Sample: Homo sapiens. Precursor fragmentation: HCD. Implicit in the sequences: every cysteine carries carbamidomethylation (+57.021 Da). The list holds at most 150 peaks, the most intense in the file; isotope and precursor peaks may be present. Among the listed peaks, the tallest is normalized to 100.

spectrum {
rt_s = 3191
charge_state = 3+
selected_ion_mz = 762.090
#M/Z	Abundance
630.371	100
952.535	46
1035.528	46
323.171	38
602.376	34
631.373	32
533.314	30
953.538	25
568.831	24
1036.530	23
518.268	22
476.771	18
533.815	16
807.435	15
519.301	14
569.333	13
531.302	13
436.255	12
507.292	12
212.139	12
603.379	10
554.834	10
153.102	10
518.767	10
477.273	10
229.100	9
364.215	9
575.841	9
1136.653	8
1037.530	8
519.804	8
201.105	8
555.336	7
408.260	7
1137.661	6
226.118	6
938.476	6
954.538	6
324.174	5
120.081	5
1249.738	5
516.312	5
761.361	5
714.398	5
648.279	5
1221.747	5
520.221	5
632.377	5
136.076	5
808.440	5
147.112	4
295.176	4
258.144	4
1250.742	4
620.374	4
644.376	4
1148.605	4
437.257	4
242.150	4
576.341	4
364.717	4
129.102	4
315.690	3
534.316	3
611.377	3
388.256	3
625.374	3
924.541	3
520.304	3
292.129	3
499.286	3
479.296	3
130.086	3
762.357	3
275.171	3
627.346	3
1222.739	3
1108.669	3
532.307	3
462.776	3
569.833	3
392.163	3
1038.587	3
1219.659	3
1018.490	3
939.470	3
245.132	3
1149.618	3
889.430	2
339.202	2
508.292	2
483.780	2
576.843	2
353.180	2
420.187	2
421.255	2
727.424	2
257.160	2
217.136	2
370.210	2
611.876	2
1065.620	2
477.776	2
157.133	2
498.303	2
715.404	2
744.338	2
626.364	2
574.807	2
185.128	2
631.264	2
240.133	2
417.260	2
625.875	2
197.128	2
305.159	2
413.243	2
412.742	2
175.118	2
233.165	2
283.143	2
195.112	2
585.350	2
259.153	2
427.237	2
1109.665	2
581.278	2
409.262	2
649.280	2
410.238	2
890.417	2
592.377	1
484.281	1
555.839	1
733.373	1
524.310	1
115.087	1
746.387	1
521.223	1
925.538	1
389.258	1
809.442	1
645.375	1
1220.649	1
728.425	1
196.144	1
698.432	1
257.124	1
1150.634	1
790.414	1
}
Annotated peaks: 147.112: y1 +K | 275.171: y2 +Q | 388.256: y3 +L | 516.312: y4 +Q | 644.376: y5 +Q | 807.435: y6 +Y | 938.476: y7 +M | 1035.528: y8 +P | 518.268: y8^2 | 1148.605: y9 +L | 574.807: y9^2 | 1219.659: y10 +A | 417.260: b3 +RFI | 531.302: b4 +N | 630.371: b5 +V | 315.690: b5^2 | 727.424: b6 +P | 364.215: b6^2 | 412.742: b7^2 +P | 952.535: b8 +Q | 476.771: b8^2 | 1065.620: b9 +I | 533.314: b9^2 | 1136.653: b10 +A | 568.831: b10^2 | 1249.738: b11 +L | 625.374: b11^2 | 129.102: y1-H2O | 130.086: y1-NH3 | 257.160: y2-H2O | 258.144: y2-NH3 | 498.303: y4-H2O | 499.286: y4-NH3 | 627.346: y5-NH3 | 790.414: y6-NH3 | 524.310: b9-H2O^2 | 602.376: a5 | 924.541: a8 | 1221.747: a11 | 157.133: internal-IA-CO | 185.128: internal-IA | 195.112: internal-PP | 197.128: internal-VP | 201.105: internal-PM-CO | 226.118: internal-PQ | 229.100: internal-PM | 242.150: internal-QI | 257.124: internal-QQ | 292.129: internal-YQ | 323.171: internal-PPQ | 339.202: internal-PQI | 370.210: internal-QQL | 392.163: internal-PMY | 410.238: internal-PQIA | 420.187: internal-YQQ | 436.255: internal-PPQI | 507.292: internal-PPQIA | 520.221: internal-PMYQ | 620.374: internal-PPQIAL | 648.279: internal-PMYQQ | 761.361: internal-PMYQQL | 120.081: Imm-F | 136.076: Imm-Y | 324.174: internal-PPQ+i | 364.717: b6^2+i | 389.258: y3+i | 413.243: b7^2+i | 437.257: internal-PPQI+i | 477.273: b8^2+i | 477.776: b8^2+2i | 508.292: internal-PPQIA+i | 518.767: y8^2+i | 521.223: internal-PMYQ+i | 532.307: b4+i | 533.815: b9^2+i | 534.316: b9^2+2i | 569.333: b10^2+i | 569.833: b10^2+2i | 603.379: a5+i | 625.875: b11^2+i | 631.373: b5+i | 632.377: b5+2i | 645.375: y5+i | 649.280: internal-PMYQQ+i | 728.425: b6+i | 762.357: internal-PMYQQL+i | 808.440: y6+i | 809.442: y6+2i | 925.538: a8+i | 953.538: b8+i | 954.538: b8+2i | 1036.530: y8+i | 1037.530: y8+2i | 1137.661: b10+i | 1149.618: y9+i | 1222.739: a11+i | 1250.742: b11+i
Proposed peptide: RFINVPPQIALPMYQQLQK - secure
Theoretical neutral mass: 2283.2562 Da; Intensity explained: 82%; Bond coverage: 16 of 18; Source protein: BRCA2 and CDKN1A-interacting protein (BCCIP, Q9P287); Observed mass: 2283.248 Da